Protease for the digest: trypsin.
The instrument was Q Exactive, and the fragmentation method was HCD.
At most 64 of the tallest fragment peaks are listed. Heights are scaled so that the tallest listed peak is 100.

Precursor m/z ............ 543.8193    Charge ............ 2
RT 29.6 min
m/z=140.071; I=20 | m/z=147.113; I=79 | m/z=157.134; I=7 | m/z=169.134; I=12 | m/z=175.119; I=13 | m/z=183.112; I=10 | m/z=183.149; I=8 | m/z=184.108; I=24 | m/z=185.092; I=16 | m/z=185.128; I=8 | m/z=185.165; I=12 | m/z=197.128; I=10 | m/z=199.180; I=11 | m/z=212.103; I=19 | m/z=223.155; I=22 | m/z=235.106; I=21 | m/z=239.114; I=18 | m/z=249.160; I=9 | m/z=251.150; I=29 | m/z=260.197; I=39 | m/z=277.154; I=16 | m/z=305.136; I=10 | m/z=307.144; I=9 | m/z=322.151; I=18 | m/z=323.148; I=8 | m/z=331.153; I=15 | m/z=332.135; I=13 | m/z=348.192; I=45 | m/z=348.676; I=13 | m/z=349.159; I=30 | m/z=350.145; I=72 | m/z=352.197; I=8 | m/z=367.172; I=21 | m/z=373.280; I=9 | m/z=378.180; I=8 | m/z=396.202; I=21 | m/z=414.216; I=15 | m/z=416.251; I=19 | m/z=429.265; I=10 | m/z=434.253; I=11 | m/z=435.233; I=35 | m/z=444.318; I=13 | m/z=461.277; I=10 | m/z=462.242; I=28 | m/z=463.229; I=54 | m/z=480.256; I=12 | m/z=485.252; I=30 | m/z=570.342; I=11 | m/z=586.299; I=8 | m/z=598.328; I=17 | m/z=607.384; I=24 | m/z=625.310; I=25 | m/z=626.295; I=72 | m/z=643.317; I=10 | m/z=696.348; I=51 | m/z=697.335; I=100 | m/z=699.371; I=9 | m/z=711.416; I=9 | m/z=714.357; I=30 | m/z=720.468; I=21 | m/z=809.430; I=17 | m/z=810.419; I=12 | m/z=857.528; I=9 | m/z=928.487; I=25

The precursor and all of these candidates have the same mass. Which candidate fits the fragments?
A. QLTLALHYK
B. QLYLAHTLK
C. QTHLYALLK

Candidate C: QTHLYALLK. Match counts for b and y ions: 1 for A, 3 for B and 12 for C.

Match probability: 0.99
Identified fragments:
* 147.113 = y1
* 157.134 = internal-AL-CO
* 185.128 = internal-AL
* 212.103 = b2-H2O
* 223.155 = internal-HL-CO
* 235.106 = internal-YA
* 239.114 = internal-TH
* 249.160 = internal-LY-CO
* 251.150 = internal-HL
* 260.197 = y2
* 277.154 = internal-LY
* 348.192 = internal-LYA
* 348.676 = b6-H2O^2+
* 349.159 = b3-H2O
* 350.145 = b3-NH3
* 352.197 = internal-THL
* 367.172 = b3
* 373.280 = y3
* 414.216 = internal-HLY
* 429.265 = y7^2+
* 444.318 = y4
* 461.277 = internal-LYAL
* 462.242 = b4-H2O
* 463.229 = b4-NH3
* 480.256 = b4
* 485.252 = internal-HLYA
* 607.384 = y5
* 625.310 = b5-H2O
* 626.295 = b5-NH3
* 643.317 = b5
* 696.348 = b6-H2O
* 697.335 = b6-NH3
* 714.357 = b6
* 720.468 = y6
* 809.430 = b7-H2O
* 810.419 = b7-NH3
* 857.528 = y7